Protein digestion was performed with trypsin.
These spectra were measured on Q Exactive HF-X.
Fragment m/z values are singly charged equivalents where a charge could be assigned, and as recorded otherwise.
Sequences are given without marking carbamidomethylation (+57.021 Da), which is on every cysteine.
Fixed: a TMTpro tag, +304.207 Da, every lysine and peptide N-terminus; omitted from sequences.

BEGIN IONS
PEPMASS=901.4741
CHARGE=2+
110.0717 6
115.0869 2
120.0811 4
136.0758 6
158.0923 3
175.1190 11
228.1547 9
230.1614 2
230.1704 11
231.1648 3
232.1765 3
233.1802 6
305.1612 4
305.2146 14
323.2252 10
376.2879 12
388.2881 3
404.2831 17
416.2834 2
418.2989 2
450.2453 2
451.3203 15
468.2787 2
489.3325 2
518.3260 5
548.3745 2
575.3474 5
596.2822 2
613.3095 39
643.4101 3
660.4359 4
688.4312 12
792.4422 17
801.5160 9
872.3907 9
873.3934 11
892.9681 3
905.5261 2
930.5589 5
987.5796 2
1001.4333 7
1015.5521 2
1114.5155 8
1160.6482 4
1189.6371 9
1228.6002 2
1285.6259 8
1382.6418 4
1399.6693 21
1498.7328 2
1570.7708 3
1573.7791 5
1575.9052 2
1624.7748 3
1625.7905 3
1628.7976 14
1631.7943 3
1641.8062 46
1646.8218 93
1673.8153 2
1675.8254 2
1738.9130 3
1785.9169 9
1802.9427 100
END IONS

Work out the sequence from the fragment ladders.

Precursor m/z 901.4741 at 2+ works out to 1800.934 Da neutral mass.

y fragments, read from the C-terminus, starting with one water and one proton (19.018):
y1 175.1190: +156.1012 = R
y3 450.2453: +275.1263 = possibly F + Q
y4 613.3095: +163.0642 = Y
y? 872.3907: +259.0812 = possibly C(+57.02) + V, or M + Q
y? 1001.4333: +129.0426 = E
y? 1114.5155: +113.0822 = L/I
Difference between MH+ and the last y ion: 687.43 = an open gap

The b series goes from the N-terminus, and its starting value is a proton (1.007):
b1 404.2831: +403.2758 = V with the terminal +304.21
b2 518.3260: +114.0429 = N
b3 575.3474: +57.0214 = G
b4 688.4312: +113.0838 = L/I
b5 801.5160: +113.0848 = L/I
b6 930.5589: +129.0429 = E
b7 987.5796: +57.0207 = G
b9 1189.6371: +202.0575 = possibly D + S

So far the sequence reads VNGLLEG[gap 202.0575]Y[gap 275.1263]R, with masses in place of the unread parts. Each L may be isoleucine.

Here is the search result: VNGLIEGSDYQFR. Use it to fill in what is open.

202.0575 Da is SD, whose residues add up to 202.059.
275.1263 Da is QF, whose residues add up to 275.127.
Whole peptide: calculated 1800.933 Da, measured 1800.934.

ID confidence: high, 99%
Fragment matches: y4 613.3095; b1 404.2831; tag ion 305.2146; b4 688.4312; a1 376.2879; y1 175.1190; b9 1189.6371; y7 872.3907; b5 801.5160; y9 1114.5155; y8 1001.4333; imm Y 136.0758; b3 575.3474; b2 518.3260; b6 930.5589; a4 660.4359; imm F 120.0811; y2-NH3 305.1612; y1-NH3 158.0923; parent-NH3++ 892.9681; y3 450.2453; b7 987.5796; y4-NH3 596.2822